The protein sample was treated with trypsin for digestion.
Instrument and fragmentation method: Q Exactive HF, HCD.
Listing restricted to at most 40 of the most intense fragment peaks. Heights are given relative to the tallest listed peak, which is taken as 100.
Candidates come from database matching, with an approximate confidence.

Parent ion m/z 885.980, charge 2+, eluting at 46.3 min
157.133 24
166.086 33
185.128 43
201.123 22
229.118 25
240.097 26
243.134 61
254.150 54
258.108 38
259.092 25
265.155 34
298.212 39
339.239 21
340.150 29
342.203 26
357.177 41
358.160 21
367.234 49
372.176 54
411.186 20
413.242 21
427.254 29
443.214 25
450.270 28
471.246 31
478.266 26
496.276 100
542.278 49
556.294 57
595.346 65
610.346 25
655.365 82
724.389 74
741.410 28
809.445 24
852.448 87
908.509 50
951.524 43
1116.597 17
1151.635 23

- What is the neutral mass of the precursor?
  1769.945 Da; that is (m/z − 1.00728) times 2.

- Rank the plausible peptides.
  ALLEEVPGVIEVEQVF (prob. 99%)

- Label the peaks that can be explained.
  * 157.133 = a2
* 166.086 = y1
* 185.128 = b2
* 254.150 = int VPG
* 265.155 = y2
* 298.212 = b3
* 340.150 = int EEV-18
* 342.203 = int VIE
* 357.177 = int VEQ
* 358.160 = int EEV
* 367.234 = int PGVI
* 372.176 = int LEE
* 427.254 = b4
* 471.246 = int LEEV
* 496.276 = int PGVIE
* 556.294 = b5
* 595.346 = int PGVIEV
* 655.365 = b6
* 809.445 = b8
* 908.509 = b9
* 1116.597 = y10

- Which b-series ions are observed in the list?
  b2, b3, b4, b5, b6, b8 and b9.